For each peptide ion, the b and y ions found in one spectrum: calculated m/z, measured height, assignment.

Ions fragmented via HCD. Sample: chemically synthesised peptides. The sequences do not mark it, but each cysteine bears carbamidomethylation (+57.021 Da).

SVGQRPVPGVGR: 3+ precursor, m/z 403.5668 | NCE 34
175.12,16.6 y1
187.11,9.3 b2
232.14,3.0 y2
243.15,8.0 y5++
244.13,0.7 b3
331.21,1.6 y3
388.23,14.6 y4
411.24,1.3 b8++
419.26,2.3 y8++
483.29,2.9 y9++
485.28,36.6 y5
511.80,100.0 y10++
528.29,3.6 b5
561.33,4.5 y11++
584.35,5.0 y6
625.34,1.2 b6
681.40,35.9 y7
724.41,2.5 b7
821.46,1.9 b8

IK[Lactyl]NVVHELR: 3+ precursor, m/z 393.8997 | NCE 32
175.12,60.9 y1
209.13,21.5 y3++
277.66,24.4 y4++
288.20,24.3 y2
314.21,19.6 b2
327.19,18.1 y5++
382.23,0.6 b6++
417.25,29.0 y3
428.25,18.4 b3
433.75,29.2 y7++
503.29,0.9 b8++
527.32,19.8 b4
533.80,100.0 y8++
554.30,70.0 y4
653.37,47.1 y5
752.44,7.2 y6
866.48,7.0 y7
892.49,2.8 b7

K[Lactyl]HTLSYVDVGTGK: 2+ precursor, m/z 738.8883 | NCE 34
147.11,10.2 y1
204.13,16.7 y2
305.18,10.7 y3
338.18,100.0 b2
338.19,100.0 y7++
362.20,25.7 y4
439.23,17.5 b3
461.27,27.8 y5
508.76,2.9 b8++
552.31,4.1 b4
558.29,2.5 b9++
576.30,11.5 y6
638.83,11.1 y12++
639.35,7.3 b5
802.41,5.2 b6
838.43,8.0 y8
901.48,4.9 b7
925.46,17.9 y9
1016.50,16.2 b8
1038.55,16.0 y10
1115.57,3.9 b9
1139.59,32.8 y11
1172.59,2.1 b10
1273.64,3.4 b11
1276.65,2.7 y12

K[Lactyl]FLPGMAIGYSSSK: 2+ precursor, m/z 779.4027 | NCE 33
147.11,2.7 y1
234.14,3.4 y2
321.18,3.1 y3
348.19,64.4 b2
408.21,7.9 y4
409.22,1.7 b7++
461.28,51.8 b3
549.27,8.9 y11++
571.27,7.9 y5
605.81,1.7 y12++
628.29,29.6 y6
741.38,12.9 y7
812.41,12.4 y8
817.43,1.1 b7
943.46,4.7 y9
1000.48,13.9 y10
1097.53,100.0 y11
1210.61,15.1 y12
1357.68,2.2 y13

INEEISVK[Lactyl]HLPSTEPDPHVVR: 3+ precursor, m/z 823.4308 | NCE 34
175.12,9.1 y1
228.13,18.6 b2
255.66,1.8 y4++
274.19,2.6 y2
304.19,11.3 y5++
357.18,9.1 b3
373.26,3.4 y3
410.23,4.7 y7++
486.22,9.6 b4
510.31,1.6 y4
525.27,2.1 y9++
561.79,0.8 b9++
599.30,1.2 b5
607.37,100.0 y5
617.31,3.2 y11++
673.86,0.5 y12++
686.34,0.5 b6
722.39,1.9 y6
742.39,1.8 y13++
819.45,20.8 y7
842.44,3.0 y14++
891.98,1.1 y15++
931.46,0.5 b16++
935.49,5.4 y16++
948.49,3.6 y8
992.04,2.9 y17++
1049.54,4.3 y9
1056.56,2.7 y18++
1121.08,3.0 y19++
1122.58,6.8 b9
1136.57,3.9 y10
1178.10,3.1 y20++
1233.62,64.6 y11
1346.71,9.7 y12
1483.77,6.5 y13
1683.88,1.2 y14

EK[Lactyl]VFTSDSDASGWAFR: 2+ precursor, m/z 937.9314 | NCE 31
175.12,53.5 y1
322.19,14.4 y2
330.17,100.0 b2
393.22,10.1 y3
429.23,35.9 b3
455.21,4.9 y8++
541.24,0.9 b9++
556.24,7.3 y10++
576.30,8.4 b4
579.30,8.9 y4
636.33,12.9 y5
650.28,1.8 y12++
677.35,4.0 b5
723.36,10.6 y6
764.38,4.9 b6
794.39,20.8 y7
873.41,6.7 y15++
879.41,2.3 b7
909.42,13.5 y8
996.45,23.2 y9
1111.48,15.0 y10
1198.51,38.3 y11
1299.56,36.5 y12
1446.63,61.4 y13
1545.70,28.5 y14
1745.81,1.6 y15